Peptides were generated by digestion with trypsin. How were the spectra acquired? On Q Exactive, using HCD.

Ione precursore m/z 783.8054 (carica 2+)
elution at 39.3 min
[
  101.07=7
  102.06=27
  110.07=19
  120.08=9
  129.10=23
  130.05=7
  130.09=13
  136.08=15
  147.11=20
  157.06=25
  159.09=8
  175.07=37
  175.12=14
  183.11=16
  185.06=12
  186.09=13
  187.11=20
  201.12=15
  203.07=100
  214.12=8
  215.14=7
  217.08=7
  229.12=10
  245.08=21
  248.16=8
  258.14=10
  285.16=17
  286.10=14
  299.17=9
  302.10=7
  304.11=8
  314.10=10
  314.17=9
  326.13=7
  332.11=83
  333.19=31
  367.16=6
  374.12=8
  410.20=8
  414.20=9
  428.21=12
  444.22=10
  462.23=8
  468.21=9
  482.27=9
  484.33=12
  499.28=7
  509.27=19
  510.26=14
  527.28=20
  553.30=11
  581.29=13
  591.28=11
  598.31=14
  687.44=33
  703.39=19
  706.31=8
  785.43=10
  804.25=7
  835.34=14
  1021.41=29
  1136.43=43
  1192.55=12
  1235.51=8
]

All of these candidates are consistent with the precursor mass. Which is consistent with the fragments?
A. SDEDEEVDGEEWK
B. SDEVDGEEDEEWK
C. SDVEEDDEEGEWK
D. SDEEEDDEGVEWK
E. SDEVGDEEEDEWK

B fits best.

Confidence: 0.99
Annotation: 102.06: imm. E, 129.10: y1-H2O, 130.09: y1-NH3, 147.11: y1, 159.09: imm. W, 175.07: a2, 185.06: b2-H2O, 201.12: internal EV-CO, 203.07: b2, 217.08: internal DE-CO, 229.12: internal EV, 245.08: internal DE, 302.10: internal DGE, 304.11: a3, 314.10: b3-H2O, 332.11: b3, 333.19: y2, 374.12: internal EED, 444.22: y3-H2O, 462.23: y3, 591.28: y4, 706.31: y5, 835.34: y6, 1021.41: y8, 1136.43: y9, 1235.51: y10